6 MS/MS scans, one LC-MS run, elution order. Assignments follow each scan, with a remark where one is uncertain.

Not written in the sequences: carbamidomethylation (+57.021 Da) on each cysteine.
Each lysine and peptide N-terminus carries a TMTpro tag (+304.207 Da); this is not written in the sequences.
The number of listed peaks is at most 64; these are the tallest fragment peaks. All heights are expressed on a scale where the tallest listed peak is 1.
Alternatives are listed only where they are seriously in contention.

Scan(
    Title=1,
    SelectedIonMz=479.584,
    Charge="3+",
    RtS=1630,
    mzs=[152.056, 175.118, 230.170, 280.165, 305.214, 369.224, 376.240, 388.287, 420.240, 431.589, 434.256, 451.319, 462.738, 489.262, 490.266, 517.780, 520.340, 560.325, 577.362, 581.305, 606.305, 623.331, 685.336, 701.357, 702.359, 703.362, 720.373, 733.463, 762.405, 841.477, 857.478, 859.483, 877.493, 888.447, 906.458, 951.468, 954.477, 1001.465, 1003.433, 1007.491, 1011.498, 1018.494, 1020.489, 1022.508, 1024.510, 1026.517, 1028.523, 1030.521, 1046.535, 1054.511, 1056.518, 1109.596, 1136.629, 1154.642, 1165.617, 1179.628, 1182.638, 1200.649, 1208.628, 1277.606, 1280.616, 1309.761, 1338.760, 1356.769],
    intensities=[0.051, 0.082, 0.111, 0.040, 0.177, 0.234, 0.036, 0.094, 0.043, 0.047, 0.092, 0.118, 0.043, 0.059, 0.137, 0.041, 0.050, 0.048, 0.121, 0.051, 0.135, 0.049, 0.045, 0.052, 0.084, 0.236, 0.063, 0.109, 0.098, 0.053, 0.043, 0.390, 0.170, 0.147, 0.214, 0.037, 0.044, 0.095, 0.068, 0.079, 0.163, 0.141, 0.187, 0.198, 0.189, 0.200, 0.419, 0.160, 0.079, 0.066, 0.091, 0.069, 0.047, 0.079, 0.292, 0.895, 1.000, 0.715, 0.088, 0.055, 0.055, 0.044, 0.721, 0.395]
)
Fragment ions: 451.319 -> y1+, 434.256 -> b1+, 606.305 -> b3+, 762.405 -> b4+, 520.340 -> y2-H3PO4+, 577.362 -> y3-H3PO4+, 733.463 -> y4-H3PO4+, 888.447 -> b6-H3PO4+, 305.214 -> whole tag
Hits: {"EGDRGS[+79.9663]K": "85%"}
PTMs: phosphorylation on S6 | Share of listed intensity explained: 10% | Measured neutral mass: 1435.730 Da

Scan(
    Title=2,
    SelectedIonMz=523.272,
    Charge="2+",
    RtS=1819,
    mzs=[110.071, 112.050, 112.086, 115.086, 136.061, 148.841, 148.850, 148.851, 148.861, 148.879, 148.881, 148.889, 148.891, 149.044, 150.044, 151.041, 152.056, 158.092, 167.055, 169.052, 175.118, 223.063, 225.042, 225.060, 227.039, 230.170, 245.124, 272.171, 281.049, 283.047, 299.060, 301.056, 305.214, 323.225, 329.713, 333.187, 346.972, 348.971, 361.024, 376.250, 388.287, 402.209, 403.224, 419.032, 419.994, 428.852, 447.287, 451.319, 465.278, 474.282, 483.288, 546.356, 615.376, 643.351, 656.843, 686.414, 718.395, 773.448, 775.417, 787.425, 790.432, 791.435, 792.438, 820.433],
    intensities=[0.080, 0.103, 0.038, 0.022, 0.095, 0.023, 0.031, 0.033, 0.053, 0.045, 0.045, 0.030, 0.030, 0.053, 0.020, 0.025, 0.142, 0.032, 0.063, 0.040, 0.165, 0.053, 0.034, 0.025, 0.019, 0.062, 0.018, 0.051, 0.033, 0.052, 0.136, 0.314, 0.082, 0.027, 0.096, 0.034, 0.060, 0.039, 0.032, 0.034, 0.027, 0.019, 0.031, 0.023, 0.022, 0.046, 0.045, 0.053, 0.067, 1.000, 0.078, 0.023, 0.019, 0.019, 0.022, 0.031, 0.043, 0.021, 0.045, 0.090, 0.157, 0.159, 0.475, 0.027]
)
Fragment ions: 175.118 -> y1+, 333.187 -> y3+, 376.250 -> b1+, 447.287 -> b2+, 546.356 -> b3+, 158.092 -> y1-NH3+, 245.124 -> y2-NH3+, 402.209 -> y4-H3PO4+, 615.376 -> b4-H3PO4+, 686.414 -> b5-H3PO4+, 773.448 -> b6-H3PO4+, 474.282 -> precursor-H3PO4++, 112.086 -> immonium R-NH3, 305.214 -> whole tag
Hits: {"AAVS[+79.9663]ASR": "70%"}
Measured neutral mass: 1044.529 Da

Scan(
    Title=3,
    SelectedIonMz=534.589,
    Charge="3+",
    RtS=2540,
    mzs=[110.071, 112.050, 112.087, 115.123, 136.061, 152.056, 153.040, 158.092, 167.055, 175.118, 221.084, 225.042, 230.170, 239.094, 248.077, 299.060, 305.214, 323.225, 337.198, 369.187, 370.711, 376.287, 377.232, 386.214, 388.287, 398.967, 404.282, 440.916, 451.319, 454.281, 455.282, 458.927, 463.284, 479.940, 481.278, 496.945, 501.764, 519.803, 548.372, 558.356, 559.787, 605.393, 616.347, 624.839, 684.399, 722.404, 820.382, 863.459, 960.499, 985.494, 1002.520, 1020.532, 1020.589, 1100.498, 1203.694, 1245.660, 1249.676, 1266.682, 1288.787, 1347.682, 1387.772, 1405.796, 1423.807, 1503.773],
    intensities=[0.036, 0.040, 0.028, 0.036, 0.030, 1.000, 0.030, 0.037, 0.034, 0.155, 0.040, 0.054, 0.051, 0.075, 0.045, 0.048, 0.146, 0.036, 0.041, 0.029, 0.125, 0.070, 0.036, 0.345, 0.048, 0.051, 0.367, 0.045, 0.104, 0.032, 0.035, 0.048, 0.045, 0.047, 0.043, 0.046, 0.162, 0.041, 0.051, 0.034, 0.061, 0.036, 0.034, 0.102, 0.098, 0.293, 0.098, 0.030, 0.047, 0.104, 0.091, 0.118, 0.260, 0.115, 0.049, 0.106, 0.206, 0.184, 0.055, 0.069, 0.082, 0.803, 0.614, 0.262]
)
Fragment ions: 175.118 -> y1+, 386.214 -> y3+, 820.382 -> y6+, 404.282 -> b1+, 558.356 -> b3+, 158.092 -> y1-NH3+, 369.187 -> y3-NH3+, 722.404 -> y6-H3PO4+, 1100.498 -> y10-H3PO4+, 684.399 -> b5-H3PO4+, 559.787 -> b8-H3PO4++, 376.287 -> a1+, 112.087 -> immonium R-NH3, 305.214 -> whole tag
Hits: {"VPGGS[+79.9663]PRT[+79.9663]PNR": "70%"}
Measured neutral mass: 1600.745 Da

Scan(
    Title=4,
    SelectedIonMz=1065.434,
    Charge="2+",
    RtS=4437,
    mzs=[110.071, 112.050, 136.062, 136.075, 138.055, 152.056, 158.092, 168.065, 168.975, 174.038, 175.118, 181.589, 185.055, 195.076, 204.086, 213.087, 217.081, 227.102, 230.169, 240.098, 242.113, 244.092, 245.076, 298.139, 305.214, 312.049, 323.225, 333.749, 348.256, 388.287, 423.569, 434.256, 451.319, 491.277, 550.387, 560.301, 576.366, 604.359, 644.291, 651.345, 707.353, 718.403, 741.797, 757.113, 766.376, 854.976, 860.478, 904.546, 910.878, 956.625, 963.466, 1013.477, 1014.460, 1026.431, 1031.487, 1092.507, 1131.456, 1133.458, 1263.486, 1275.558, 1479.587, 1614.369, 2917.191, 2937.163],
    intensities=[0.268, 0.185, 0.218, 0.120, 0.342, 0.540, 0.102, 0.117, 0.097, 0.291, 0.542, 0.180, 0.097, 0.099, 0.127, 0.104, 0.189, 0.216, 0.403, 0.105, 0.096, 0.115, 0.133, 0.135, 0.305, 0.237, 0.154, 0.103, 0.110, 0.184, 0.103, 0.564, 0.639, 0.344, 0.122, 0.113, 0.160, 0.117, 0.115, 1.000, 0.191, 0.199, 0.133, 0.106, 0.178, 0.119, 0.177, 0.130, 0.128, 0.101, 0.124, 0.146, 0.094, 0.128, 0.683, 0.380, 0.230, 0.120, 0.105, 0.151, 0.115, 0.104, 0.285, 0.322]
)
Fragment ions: no assignments
Hits: no reliable match
Measured neutral mass: 2128.853 Da

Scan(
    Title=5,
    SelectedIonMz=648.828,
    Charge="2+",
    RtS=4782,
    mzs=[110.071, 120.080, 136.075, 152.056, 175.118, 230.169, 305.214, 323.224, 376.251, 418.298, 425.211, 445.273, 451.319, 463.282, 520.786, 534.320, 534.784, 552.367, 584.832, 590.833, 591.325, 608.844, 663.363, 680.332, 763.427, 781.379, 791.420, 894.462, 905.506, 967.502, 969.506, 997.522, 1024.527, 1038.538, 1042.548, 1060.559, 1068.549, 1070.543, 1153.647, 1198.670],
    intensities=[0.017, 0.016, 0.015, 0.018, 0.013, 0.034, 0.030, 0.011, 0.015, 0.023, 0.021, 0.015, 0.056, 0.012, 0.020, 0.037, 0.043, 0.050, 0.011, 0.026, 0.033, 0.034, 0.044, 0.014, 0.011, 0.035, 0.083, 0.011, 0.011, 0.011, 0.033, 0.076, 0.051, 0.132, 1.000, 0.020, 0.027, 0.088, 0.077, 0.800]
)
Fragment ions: no assignments
Hits: none found
Measured neutral mass: 1295.641 Da

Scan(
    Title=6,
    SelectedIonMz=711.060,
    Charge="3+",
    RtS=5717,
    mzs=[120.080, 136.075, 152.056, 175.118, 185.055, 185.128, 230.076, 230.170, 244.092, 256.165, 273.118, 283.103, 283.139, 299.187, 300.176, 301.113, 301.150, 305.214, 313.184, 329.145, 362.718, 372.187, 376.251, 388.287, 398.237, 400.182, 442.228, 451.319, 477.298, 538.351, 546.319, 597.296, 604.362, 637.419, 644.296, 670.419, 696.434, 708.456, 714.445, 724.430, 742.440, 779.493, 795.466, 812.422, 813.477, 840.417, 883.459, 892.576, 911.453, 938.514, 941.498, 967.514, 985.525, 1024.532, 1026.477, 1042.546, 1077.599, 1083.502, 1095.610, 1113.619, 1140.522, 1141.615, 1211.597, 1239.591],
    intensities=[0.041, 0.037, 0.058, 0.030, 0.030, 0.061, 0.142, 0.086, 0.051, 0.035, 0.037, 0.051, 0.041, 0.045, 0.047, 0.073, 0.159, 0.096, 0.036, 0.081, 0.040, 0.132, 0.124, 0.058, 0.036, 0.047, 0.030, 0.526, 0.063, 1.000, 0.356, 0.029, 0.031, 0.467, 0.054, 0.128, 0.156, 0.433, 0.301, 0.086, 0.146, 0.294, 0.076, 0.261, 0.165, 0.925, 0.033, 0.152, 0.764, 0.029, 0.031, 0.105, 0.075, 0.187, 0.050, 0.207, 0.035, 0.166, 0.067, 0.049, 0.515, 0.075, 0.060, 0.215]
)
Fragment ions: no assignments
Hits: no confident match
Measured neutral mass: 2130.158 Da

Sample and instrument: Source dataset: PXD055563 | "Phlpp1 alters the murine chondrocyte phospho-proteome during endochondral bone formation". This sample is of Mus musculus origin. Recorded for this sample: material: chondrocytes; extract: phosphopeptide enriched (Fe-NTA); fraction: 01. The peptides come from proteins digested with trypsin. The instrument in this experiment was Orbitrap Fusion Lumos.